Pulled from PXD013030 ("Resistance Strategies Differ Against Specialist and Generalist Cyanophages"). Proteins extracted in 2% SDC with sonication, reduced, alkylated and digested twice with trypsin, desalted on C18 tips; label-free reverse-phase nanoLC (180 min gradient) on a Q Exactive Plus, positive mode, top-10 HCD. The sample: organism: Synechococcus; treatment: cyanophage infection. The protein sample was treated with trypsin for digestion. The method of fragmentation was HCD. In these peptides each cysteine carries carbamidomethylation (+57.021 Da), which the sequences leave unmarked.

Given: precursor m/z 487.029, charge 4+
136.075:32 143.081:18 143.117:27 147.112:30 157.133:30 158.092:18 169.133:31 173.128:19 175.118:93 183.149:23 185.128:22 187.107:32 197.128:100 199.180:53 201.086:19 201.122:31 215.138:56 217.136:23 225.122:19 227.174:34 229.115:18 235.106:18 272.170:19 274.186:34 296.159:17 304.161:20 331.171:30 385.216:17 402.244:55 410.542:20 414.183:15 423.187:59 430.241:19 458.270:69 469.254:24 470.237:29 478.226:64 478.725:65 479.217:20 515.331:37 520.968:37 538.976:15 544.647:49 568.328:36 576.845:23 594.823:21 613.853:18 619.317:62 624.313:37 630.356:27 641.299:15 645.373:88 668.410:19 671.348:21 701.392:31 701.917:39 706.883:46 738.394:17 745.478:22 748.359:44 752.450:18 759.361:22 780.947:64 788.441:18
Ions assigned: {"y1": 175.12, "y2": 274.19, "y3": 402.24, "y4": 515.33, "y5": 630.36, "y6": 701.39, "y10^2": 576.85, "y11^2": 645.37, "y12^2": 701.92, "y14^2": 780.95, "y14^3": 520.97, "y15^3": 544.65, "y16^3": 568.33, "y1-NH3": 158.09, "b2-H2O": 225.12, "b3-H2O": 296.16, "b12-H2O^2": 613.85, "b14-H2O^2": 706.88, "a2": 215.14}
Suggested sequence: ELAAGTIHRPVVADLQVR 99%
Explained intensity: 37% | Bond coverage: 12 of 17 | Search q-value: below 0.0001 | Observed mass: 1944.087 Da | Order not fixed by the main ion series: E1-L2, G5-T6, R9-V12